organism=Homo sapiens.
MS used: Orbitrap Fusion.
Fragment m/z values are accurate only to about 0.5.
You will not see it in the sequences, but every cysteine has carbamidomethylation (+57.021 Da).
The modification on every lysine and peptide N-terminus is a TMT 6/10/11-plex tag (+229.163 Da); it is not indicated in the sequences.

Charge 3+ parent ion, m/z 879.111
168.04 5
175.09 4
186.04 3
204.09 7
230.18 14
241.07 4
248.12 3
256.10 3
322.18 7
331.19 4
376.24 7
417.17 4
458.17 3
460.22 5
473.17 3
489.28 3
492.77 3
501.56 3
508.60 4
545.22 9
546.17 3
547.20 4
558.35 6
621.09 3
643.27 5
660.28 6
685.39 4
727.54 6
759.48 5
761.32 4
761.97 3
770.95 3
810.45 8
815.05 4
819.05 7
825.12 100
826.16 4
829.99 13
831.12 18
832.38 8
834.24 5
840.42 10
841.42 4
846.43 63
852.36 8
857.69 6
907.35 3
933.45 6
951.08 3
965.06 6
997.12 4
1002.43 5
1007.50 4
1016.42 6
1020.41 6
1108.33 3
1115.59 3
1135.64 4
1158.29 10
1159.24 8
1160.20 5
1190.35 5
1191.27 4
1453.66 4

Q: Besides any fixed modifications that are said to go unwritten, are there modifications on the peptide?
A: Yes, the peptide carries oxidation on M12 and phosphorylation on S19.

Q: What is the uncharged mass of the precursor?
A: Computed: 2634.311 Da. Method: (m/z − 1.00728) × 3.

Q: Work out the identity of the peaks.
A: {"y1": 175.09, "b1": 331.19, "b2": 460.22, "y5-H3PO4": 545.22, "b3": 547.20, "y5": 643.27, "b4": 660.28, "y13-H3PO4++": 759.48, "b5": 761.32, "b6": 832.38, "p-H3PO4+++": 846.43, "b7": 933.45, "b16++": 997.12, "b8-H2O": 1002.43, "y8-H3PO4": 1016.42, "b8": 1020.41, "y9-H3PO4": 1115.59}

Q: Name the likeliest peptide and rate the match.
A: TESITATSPASM(ox)VGGKPGS(ph)FR [secure]

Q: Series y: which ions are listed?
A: y1 and y5.

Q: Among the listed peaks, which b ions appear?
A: b1, b2, b3, b4, b5, b6, b7, b8 and b16.